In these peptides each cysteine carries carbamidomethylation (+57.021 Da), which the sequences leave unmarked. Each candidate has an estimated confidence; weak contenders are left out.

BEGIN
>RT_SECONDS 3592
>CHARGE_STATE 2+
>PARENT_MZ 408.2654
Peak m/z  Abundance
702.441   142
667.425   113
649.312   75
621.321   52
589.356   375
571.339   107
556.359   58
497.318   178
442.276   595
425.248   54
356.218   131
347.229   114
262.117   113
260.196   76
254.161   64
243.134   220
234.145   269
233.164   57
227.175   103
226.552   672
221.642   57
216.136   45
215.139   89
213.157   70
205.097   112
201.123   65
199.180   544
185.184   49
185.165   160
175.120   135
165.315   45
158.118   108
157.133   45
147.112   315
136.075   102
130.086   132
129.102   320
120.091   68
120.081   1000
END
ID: LIELLSK
Match confidence: almost certain, 98%
Calculated monoisotopic mass: 814.5164 Da
Precursor error: -0.2 ppm
Bond coverage: 6 of 6
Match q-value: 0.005
Stretches of unproven order: none
Labelled peaks:
ion	m/z
y1	147.11
y2	234.15
y3	347.23
y5	589.36
y6	702.44
b2	227.18
b3	356.22
y1-H2O	129.10
y1-NH3	130.09
y2-H2O	216.14
a2	199.18

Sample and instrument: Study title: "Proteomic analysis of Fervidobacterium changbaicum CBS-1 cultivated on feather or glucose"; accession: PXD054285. Sample origin: Fervidobacterium changbaicum. The protease used was trypsin. Spectra were acquired on Orbitrap Exploris 480.